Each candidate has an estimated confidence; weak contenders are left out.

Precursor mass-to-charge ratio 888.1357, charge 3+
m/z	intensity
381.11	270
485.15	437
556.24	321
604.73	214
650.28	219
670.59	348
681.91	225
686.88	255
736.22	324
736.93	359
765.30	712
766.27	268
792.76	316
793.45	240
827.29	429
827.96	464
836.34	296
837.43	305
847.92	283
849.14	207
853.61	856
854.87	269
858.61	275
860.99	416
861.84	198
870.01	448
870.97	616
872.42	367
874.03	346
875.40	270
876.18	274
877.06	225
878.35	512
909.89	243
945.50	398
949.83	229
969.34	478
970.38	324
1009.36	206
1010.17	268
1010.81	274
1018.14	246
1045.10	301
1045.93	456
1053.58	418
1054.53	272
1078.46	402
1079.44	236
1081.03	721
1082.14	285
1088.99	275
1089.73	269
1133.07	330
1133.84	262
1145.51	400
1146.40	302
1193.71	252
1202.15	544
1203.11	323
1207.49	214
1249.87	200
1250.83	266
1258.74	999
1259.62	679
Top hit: (+57.02)-IEKELEAVC(+57.02)QDVLSLLDNYLIK 55% / IEKE(+57.02)LEAVC(+57.02)QDVLSLLDNYLIK 5% / IE(+57.02)KELEAVC(+57.02)QDVLSLLDNYLIK 5%
Fragment annotation under the best match:
485.15 → b8++
650.28 → y5+
686.88 → b11++
736.22 → b12++
765.30 → y6+
766.27 → y6+ 13C
792.76 → b13++
836.34 → b14++
878.35 → y7+
949.83 → b16++
969.34 → b8+
970.38 → b8+ 13C
1053.58 → y18++
1078.46 → y9+
1079.44 → y9+ 13C
1145.51 → b19++
1202.15 → b20++
1258.74 → b21++

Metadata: The peptides come from proteins digested with trypsin. The fragmentation method was CID. Fragments were measured at unit resolution, so match them within 0.5 m/z.